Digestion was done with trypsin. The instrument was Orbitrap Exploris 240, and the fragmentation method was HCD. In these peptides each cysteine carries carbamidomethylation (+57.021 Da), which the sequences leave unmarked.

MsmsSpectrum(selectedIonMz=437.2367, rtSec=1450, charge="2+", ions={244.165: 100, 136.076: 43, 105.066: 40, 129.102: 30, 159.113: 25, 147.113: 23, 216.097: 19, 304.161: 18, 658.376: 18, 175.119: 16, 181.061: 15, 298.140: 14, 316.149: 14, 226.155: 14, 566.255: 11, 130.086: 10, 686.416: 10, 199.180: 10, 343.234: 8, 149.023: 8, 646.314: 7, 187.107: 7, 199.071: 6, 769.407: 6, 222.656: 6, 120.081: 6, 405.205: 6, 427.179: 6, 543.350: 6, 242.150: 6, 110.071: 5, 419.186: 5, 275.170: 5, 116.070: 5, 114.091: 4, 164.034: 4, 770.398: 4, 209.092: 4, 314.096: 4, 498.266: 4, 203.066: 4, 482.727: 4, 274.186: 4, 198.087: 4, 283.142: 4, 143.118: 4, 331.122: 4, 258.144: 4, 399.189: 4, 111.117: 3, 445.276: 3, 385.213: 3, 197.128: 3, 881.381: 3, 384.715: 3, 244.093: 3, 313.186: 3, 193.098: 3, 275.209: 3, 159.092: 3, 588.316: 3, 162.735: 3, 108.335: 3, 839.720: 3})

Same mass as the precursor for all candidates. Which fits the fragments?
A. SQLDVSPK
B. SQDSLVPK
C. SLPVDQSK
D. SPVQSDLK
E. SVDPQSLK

SQDSLVPK, option B.

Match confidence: confident
Fragment assignments:
- y_1-H2O, 129.102
- y_1-NH3, 130.086
- y_1, 147.113
- b_2-H2O, 198.087
- b_2-NH3, 199.071
- b_2, 216.097
- y_2-H2O, 226.155
- y_2, 244.165
- DSL-H2O internal, 298.140
- b_3-NH3, 314.096
- DSL internal, 316.149
- b_3, 331.122
- y_3, 343.234
- y_7-H2O^2, 384.715
- y_5, 543.350
- y_6, 658.376
- y_7-NH3, 769.407